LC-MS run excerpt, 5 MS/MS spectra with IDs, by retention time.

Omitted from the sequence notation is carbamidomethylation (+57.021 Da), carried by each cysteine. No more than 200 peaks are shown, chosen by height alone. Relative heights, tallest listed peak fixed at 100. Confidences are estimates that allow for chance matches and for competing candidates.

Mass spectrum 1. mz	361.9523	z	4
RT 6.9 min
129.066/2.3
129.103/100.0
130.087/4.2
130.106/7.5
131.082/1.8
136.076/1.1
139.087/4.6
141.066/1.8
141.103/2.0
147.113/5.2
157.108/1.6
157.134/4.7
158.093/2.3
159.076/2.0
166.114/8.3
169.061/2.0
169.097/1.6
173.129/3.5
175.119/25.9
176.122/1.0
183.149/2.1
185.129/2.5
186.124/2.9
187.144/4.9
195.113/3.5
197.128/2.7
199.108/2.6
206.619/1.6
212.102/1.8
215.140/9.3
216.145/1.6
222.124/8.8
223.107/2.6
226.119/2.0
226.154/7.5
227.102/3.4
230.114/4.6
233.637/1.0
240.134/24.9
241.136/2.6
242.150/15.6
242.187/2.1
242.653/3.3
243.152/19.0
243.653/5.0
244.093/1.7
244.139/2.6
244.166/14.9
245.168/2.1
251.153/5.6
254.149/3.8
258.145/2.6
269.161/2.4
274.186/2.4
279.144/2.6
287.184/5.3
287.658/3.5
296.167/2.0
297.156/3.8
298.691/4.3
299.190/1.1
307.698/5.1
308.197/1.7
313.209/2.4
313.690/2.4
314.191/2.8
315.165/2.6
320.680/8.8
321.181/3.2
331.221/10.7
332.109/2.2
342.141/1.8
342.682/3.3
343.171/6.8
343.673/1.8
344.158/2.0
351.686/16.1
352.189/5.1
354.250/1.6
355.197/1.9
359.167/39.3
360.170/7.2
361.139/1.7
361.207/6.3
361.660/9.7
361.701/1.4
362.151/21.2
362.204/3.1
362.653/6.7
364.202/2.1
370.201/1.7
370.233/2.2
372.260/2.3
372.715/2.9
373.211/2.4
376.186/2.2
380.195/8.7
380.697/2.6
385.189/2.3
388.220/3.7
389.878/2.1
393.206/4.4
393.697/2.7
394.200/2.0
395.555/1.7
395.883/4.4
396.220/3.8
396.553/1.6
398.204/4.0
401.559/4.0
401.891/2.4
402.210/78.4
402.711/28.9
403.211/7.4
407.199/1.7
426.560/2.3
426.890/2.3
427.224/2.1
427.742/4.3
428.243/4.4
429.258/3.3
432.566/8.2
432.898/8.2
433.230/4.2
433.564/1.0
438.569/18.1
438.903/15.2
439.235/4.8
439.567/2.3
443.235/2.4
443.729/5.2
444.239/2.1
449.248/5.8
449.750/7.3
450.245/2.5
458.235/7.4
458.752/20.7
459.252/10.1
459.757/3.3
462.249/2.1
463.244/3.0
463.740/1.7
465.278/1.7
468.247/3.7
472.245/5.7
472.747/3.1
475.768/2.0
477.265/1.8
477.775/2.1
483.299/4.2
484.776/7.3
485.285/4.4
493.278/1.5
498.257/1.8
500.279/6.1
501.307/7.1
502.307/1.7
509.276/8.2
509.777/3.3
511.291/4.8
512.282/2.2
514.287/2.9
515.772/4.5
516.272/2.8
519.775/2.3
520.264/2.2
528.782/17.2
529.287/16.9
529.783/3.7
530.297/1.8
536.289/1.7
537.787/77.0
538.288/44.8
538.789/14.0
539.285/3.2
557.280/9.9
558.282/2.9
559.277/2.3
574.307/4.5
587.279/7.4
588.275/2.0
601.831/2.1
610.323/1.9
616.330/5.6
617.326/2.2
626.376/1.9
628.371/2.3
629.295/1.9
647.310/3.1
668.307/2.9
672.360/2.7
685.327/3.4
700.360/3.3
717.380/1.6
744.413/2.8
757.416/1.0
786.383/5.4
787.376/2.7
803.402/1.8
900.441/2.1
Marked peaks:
- y1, 175.119
- y2, 331.221
- y2^2+, 166.114
- y4, 574.307
- y4^2+, 287.658
- y5^2+, 351.686
- y6^2+, 402.210
- y7^2+, 458.752
- y8^2+, 509.276
- y9^2+, 537.787
- y10^2+, 601.831
- y10^3+, 401.559
- y1-H2O, 157.108
- y1-NH3, 158.093
- y2-H2O, 313.209
- y2-NH3, 314.191
- y3-NH3, 443.235
- y3-NH3^2+, 222.124
- y4-NH3, 557.280
- y4-NH3^2+, 279.144
- y5-H2O^2+, 342.682
- y5-NH3^2+, 343.171
- y6-NH3, 786.383
- y6-H2O^2+, 393.206
- y6-NH3^2+, 393.697
- y7-H2O^2+, 449.750
- y9-H2O^2+, 528.782
- b5-H2O, 511.291
- a2, 215.140
- int. GT-CO, 131.082
- int. GT-H2O, 141.066
- int. GT, 159.076
- int. KG, 186.124
- int. TQ-H2O, 212.102
- int. TQ, 230.114
- int. EK-H2O, 240.134
- int. NE, 244.093
- int. EK, 258.145
- int. EKG-H2O, 297.156
- int. EKG, 315.165
- int. TQN, 344.158
- int. GTIT, 373.211
- y1 M+1, 176.122
- a2 M+1, 216.145
- int. EK-H2O M+1, 241.136
- y5-NH3^2+ M+1, 343.673
- y5^2+ M+1, 352.189
- y6-NH3^2+ M+1, 394.200
- y10^3+ M+1, 401.891
- y6^2+ M+1, 402.711
- y6^2+ M+2, 403.211
- y7^2+ M+1, 459.252
- y7^2+ M+2, 459.757
- y8^2+ M+1, 509.777
- y9-H2O^2+ M+1, 529.287
- y9^2+ M+1, 538.288
- y9^2+ M+2, 538.789
- y4-NH3 M+1, 558.282
Candidate sequences: {"LEKGTITQNERR": "99%"}
Monoisotopic mass: 1443.7794 Da | Intensity explained: 45% | Bond coverage: 9 of 11 | Organism: Mus musculus

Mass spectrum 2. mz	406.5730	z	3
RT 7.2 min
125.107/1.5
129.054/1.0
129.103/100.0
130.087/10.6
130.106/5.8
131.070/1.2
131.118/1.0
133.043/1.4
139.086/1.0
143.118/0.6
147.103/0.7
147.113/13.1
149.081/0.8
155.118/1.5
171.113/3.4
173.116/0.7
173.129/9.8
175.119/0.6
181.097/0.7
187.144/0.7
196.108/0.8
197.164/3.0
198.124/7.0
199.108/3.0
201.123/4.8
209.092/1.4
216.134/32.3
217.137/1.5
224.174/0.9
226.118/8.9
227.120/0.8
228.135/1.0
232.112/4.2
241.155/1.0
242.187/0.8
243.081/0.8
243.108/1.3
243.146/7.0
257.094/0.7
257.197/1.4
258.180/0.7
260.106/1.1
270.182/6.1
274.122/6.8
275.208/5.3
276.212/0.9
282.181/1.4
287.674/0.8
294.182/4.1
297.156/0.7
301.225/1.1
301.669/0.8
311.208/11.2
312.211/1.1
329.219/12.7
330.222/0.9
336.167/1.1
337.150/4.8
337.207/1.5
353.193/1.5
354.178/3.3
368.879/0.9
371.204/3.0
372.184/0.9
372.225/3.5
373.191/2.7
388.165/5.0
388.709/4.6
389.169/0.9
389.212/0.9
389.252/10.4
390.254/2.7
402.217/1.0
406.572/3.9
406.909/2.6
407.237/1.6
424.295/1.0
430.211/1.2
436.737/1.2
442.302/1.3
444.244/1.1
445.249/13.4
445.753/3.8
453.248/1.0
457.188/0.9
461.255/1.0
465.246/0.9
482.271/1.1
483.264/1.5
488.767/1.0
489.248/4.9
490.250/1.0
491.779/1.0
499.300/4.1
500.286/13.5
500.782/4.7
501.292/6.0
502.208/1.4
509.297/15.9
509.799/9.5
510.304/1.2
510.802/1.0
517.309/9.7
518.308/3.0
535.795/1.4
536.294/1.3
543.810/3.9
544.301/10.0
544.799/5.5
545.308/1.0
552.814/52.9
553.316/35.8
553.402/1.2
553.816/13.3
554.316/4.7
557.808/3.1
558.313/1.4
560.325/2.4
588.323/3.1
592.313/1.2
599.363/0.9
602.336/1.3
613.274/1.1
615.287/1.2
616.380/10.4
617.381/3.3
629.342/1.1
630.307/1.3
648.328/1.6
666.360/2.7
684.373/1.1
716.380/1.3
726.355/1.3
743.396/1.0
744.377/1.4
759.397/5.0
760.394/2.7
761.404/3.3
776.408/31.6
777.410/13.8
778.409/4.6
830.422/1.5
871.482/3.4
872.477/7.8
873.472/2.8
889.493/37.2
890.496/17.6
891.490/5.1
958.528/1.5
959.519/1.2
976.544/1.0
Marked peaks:
- y1, 147.113
- y2, 275.208
- y3, 389.252
- y4, 517.309
- y5, 616.380
- y6, 776.408
- y6^2+, 388.709
- y7, 889.493
- y7^2+, 445.249
- y8^2+, 509.297
- y9^2+, 552.814
- y9^3+, 368.879
- b2, 201.123
- b3, 329.219
- b4, 442.302
- b5, 602.336
- b5^2+, 301.669
- y1-H2O, 129.103
- y1-NH3, 130.087
- y2-H2O, 257.197
- y2-NH3, 258.180
- y3-NH3, 372.225
- y4-H2O, 499.300
- y4-NH3, 500.286
- y7-NH3^2+, 436.737
- y9-H2O^2+, 543.810
- y9-NH3^2+, 544.301
- b3-H2O, 311.208
- b4-H2O, 424.295
- b6-NH3, 684.373
- a2, 173.129
- a3, 301.225
- parent^3+, 406.572
- int. SK-H2O, 198.124
- int. SK, 216.134
- int. VQ, 228.135
- int. CV-CO, 232.112
- int. KL, 242.187
- int. QN, 243.108
- int. NK, 243.146
- int. CV, 260.106
- int. LC, 274.122
- int. QNK, 371.204
- int. LCV, 373.191
- int. CVQ, 388.165
- int. KLC, 402.217
- int. SKLC, 489.248
- int. CVQN, 502.208
- immonium C(cam), 133.043
- y1-H2O M+1, 130.106
- int. SK M+1, 217.137
- y2 M+1, 276.212
- b3-H2O M+1, 312.211
- b3 M+1, 330.222
- int. CVQ M+1, 389.169
- y6^2+ M+1, 389.212
- y3 M+1, 390.254
- parent^3+ M+1, 406.909
- y7^2+ M+1, 445.753
- int. SKLC M+1, 490.250
- y4-NH3 M+1, 501.292
- y8^2+ M+1, 509.799
- y8^2+ M+2, 510.304
- y8^2+ M+3, 510.802
- y4 M+1, 518.308
- y9-NH3^2+ M+1, 544.799
- y9^2+ M+1, 553.316
- y9^2+ M+2, 553.816
- y9^2+ M+3, 554.316
- y5 M+1, 617.381
- y6 M+1, 777.410
- y6 M+2, 778.409
- y7 M+1, 890.496
Candidate sequences: {"LSKLCVQNKK": "99%"}
Monoisotopic mass: 1216.6962 Da | Intensity explained: 81% | Bond coverage: 9 of 9 | Organism: Mus musculus

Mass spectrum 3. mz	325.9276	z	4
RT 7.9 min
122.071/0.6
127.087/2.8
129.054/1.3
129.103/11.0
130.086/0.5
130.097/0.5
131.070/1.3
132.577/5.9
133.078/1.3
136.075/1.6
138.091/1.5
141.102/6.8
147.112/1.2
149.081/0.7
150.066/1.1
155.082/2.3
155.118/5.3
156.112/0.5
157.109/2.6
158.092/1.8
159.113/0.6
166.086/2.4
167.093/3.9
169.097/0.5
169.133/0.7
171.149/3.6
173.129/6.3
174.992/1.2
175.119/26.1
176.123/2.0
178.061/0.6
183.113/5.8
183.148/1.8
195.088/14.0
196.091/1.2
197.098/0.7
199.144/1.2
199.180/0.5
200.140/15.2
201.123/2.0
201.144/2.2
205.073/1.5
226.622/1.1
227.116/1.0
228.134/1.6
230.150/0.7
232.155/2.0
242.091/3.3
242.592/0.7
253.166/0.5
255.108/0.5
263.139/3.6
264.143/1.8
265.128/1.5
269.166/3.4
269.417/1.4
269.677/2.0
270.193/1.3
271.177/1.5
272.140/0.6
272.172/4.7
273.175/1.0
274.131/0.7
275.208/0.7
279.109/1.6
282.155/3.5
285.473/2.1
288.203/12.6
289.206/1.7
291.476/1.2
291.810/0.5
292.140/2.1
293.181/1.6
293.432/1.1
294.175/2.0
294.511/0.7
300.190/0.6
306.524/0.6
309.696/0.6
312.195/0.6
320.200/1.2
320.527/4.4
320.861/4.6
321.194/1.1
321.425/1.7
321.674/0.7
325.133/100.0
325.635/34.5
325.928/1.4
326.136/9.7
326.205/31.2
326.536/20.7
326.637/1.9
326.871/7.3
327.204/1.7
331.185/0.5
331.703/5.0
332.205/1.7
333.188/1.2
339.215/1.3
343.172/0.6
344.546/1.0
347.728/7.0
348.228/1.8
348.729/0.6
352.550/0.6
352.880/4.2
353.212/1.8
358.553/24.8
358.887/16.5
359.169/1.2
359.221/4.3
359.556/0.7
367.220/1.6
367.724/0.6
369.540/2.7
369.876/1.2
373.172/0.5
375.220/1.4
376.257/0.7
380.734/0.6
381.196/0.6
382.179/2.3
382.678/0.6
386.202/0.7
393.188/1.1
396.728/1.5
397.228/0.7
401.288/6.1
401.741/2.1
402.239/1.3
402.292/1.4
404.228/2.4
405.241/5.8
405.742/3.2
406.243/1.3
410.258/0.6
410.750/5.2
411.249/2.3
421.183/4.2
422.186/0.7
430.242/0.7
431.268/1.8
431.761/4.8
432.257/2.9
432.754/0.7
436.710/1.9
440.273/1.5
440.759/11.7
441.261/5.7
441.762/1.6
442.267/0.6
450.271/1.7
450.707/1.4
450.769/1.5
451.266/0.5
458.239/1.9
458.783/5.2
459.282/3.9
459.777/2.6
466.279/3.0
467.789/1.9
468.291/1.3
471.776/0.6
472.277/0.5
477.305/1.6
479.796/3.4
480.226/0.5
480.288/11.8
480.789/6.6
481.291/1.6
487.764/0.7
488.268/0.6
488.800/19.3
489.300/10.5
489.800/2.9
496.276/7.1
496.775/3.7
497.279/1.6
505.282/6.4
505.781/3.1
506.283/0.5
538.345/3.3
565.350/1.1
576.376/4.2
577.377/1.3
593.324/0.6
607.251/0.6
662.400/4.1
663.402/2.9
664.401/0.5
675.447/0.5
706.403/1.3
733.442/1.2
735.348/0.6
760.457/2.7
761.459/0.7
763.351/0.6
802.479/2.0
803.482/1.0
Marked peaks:
- y1, 175.119
- y2, 288.203
- y3, 401.288
- y4, 538.345
- y4^2+, 269.677
- y5^2+, 347.728
- y5^3+, 232.155
- y6^2+, 405.241
- y7^2+, 440.759
- y7^3+, 294.175
- y8^2+, 505.282
- y9^3+, 369.540
- b2, 195.088
- b3, 292.140
- b4, 421.183
- b6, 607.251
- b7, 763.351
- b7^2+, 382.179
- b8^2+, 450.707
- y1-H2O, 157.109
- y1-NH3, 158.092
- y2-H2O, 270.193
- y2-NH3, 271.177
- y5-NH3^2+, 339.215
- y6-NH3^2+, 396.728
- y8-H2O^2+, 496.276
- b3-H2O, 274.131
- b7-H2O^2+, 373.172
- a2, 167.093
- a4, 393.188
- parent-H2O^4+, 321.425
- parent-NH3^4+, 321.674
- parent^4+, 325.928
- int. ADR, 343.172
- y1 M+1, 176.123
- b2 M+1, 196.091
- y2 M+1, 289.206
- y7^3+ M+1, 294.511
- y5^2+ M+1, 348.228
- y5^2+ M+2, 348.729
- y9^3+ M+1, 369.876
- b7^2+ M+1, 382.678
- y6-NH3^2+ M+1, 397.228
- y3 M+1, 402.292
- y6^2+ M+1, 405.742
- y6^2+ M+2, 406.243
- b4 M+1, 422.186
- y7^2+ M+1, 441.261
- y7^2+ M+2, 441.762
- y7^2+ M+3, 442.267
- y8-H2O^2+ M+1, 496.775
- y8-H2O^2+ M+2, 497.279
- y8^2+ M+1, 505.781
- y8^2+ M+2, 506.283
Candidate sequences: {"HGPEADRHLLR": "99%"}
Monoisotopic mass: 1299.6796 Da | Intensity explained: 24% | Bond coverage: 9 of 10 | Organism: Mus musculus

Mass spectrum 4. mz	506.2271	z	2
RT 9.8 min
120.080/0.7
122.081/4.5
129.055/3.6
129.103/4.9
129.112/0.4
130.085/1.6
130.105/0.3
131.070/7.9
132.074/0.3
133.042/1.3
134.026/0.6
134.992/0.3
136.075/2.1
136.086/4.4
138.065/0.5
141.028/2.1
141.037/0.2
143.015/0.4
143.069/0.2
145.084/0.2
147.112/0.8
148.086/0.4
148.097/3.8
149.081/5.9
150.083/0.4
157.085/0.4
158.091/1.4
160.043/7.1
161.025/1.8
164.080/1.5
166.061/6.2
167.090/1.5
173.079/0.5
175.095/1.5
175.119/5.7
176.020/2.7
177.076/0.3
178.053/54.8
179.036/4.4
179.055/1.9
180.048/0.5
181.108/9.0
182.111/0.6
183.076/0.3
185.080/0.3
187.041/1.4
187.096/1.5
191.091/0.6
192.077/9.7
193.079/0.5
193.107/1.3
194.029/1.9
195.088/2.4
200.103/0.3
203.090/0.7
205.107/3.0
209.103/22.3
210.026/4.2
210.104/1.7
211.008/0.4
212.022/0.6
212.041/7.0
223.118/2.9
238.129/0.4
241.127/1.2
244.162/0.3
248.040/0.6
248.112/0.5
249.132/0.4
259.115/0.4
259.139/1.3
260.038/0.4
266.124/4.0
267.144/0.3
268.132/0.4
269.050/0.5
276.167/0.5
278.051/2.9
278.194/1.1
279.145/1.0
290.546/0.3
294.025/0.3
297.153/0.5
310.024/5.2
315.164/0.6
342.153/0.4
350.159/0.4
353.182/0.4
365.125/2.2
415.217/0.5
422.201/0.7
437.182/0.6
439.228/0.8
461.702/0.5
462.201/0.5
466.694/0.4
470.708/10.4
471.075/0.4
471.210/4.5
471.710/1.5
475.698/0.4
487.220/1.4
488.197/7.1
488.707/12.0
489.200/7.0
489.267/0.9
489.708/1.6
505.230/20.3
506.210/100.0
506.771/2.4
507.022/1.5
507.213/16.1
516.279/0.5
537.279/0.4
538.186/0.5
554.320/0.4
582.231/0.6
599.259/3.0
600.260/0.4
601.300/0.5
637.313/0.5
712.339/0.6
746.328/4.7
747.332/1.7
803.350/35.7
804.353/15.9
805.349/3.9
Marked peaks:
- y1, 175.119
- y2, 276.167
- y3, 439.228
- y4, 599.259
- y5, 746.328
- y6, 803.350
- y7^2+, 470.708
- b2, 209.103
- b3, 266.124
- y1-NH3, 158.091
- y2-NH3, 259.139
- y3-NH3, 422.201
- y4-NH3, 582.231
- y7-H2O^2+, 461.702
- b2-H2O, 191.091
- b3-H2O, 248.112
- a2, 181.108
- a3, 238.129
- int. HGF, 342.153
- int. GFC, 365.125
- immonium F, 120.080
- immonium R, 129.112
- immonium C(cam), 133.042
- immonium Y, 136.075
- a2 M+1, 182.111
- b2 M+1, 210.104
- y7-H2O^2+ M+1, 462.201
- y7^2+ M+1, 471.210
- y7^2+ M+2, 471.710
- y4 M+1, 600.260
- y5 M+1, 747.332
- y6 M+1, 804.353
Candidate sequences: {"AHGFCYTR": "99%"}
Monoisotopic mass: 1010.4392 Da | Intensity explained: 27% | Bond coverage: 7 of 7 | Organism: Mus musculus

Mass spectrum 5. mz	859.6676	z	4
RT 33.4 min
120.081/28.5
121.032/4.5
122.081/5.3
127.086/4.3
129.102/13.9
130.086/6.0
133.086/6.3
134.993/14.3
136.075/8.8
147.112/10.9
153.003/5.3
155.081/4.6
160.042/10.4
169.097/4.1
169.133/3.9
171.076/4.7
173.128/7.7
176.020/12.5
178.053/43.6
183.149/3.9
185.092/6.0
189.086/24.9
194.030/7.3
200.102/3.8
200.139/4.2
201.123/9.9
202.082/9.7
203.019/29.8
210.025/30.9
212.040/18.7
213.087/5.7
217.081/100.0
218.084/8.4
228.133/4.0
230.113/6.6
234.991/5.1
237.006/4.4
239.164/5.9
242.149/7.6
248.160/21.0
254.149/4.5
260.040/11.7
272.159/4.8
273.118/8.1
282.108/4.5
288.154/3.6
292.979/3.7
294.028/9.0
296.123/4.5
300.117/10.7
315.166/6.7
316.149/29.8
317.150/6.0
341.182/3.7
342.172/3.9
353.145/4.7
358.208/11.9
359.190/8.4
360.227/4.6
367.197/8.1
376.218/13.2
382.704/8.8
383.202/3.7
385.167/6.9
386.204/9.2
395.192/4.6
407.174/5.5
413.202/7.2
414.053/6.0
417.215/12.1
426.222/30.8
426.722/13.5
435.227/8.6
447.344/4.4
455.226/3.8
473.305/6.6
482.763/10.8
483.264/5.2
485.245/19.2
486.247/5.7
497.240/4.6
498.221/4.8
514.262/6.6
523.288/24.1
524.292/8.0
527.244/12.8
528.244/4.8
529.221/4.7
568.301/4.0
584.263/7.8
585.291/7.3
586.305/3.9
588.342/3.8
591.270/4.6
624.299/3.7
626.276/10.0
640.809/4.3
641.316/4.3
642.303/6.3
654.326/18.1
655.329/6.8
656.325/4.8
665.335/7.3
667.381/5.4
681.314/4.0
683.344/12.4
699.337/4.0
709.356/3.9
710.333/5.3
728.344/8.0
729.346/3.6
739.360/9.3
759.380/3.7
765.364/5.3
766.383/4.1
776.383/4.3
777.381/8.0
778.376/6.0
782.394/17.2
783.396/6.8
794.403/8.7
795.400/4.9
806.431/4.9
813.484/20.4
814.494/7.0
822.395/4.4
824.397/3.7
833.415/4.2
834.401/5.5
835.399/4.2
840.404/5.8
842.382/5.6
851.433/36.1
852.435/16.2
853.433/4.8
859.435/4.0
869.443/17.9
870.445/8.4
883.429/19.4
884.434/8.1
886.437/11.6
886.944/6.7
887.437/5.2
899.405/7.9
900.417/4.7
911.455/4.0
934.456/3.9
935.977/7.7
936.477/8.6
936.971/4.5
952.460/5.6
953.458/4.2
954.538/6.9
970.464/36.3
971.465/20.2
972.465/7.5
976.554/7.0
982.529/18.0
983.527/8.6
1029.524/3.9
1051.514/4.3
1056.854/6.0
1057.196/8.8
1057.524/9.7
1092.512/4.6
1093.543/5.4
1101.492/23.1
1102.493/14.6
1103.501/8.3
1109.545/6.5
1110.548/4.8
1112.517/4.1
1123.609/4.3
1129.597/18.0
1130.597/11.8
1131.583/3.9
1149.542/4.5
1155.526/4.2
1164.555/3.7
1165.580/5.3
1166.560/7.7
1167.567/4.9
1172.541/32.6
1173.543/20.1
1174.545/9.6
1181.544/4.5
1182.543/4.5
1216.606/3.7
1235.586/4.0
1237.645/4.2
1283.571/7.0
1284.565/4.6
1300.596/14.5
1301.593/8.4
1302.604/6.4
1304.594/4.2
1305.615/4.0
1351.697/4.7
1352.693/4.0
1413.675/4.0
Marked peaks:
- y1, 147.112
- y2, 248.160
- y3, 376.218
- y4, 523.288
- y5, 654.326
- y7, 883.429
- y8, 970.464
- y10, 1172.541
- y11, 1300.596
- y12, 1413.675
- b2, 217.081
- b3, 316.149
- b4, 413.202
- b7, 728.344
- b8, 842.382
- b9, 899.405
- b11, 1109.545
- b12, 1166.560
- y1-H2O, 129.102
- y1-NH3, 130.086
- y3-H2O, 358.208
- y3-NH3, 359.190
- y6-NH3, 765.364
- y8-H2O, 952.460
- y11-NH3, 1283.571
- y15-H2O^2+, 834.401
- y17-H2O^2+, 934.456
- b4-H2O, 395.192
- b7-H2O, 710.333
- b11-NH3, 1092.512
- b12-NH3, 1149.542
- a2, 189.086
- a3, 288.154
- int. GP-CO, 127.086
- int. GP, 155.081
- int. SL-CO, 173.128
- int. PS, 185.092
- int. QA, 200.102
- int. LN-CO, 200.139
- int. SL, 201.123
- int. SN, 202.082
- int. PD, 213.087
- int. LN, 228.133
- int. TQ, 230.113
- int. LQ, 242.149
- int. ASI-H2O, 254.149
- int. ASI, 272.159
- int. ASN, 273.118
- int. PDS-H2O, 282.108
- int. PDS, 300.117
- int. SLN, 315.166
- int. IASN, 386.204
- int. QMF, 407.174
- int. PDSLN, 527.244
- int. PDSLNG, 584.263
- immonium F, 120.081
- b2 M+1, 218.084
- b3 M+1, 317.150
- y4 M+1, 524.292
- int. PDSLN M+1, 528.244
- y5 M+1, 655.329
- b7 M+1, 729.346
- y7 M+1, 884.434
- y8-H2O M+1, 953.458
- y8 M+1, 971.465
- y8 M+2, 972.465
- b11 M+1, 1110.548
- b12 M+1, 1167.567
- y10 M+1, 1173.543
- y10 M+2, 1174.545
- y11-NH3 M+1, 1284.565
- y11 M+1, 1301.593
- y11 M+2, 1302.604
Candidate sequences: {"SEVPDSLNGPLGPSEASIASNLQAMSTQMFQTK": "99%"}
Monoisotopic mass: 3434.6334 Da | Intensity explained: 44% | Bond coverage: 18 of 32 | Organism: Mus musculus

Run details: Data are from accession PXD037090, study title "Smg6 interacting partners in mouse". Biological source: Mus musculus. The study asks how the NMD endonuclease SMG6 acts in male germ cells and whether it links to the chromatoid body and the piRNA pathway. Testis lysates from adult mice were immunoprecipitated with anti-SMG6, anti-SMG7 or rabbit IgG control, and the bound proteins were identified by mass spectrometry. The sample: material: testis lysate; treatment: immunoprecipitation with anti-SMG7. The proteins had been digested by trypsin. MS/MS on LTQ Orbitrap Elite, fragmentation by HCD.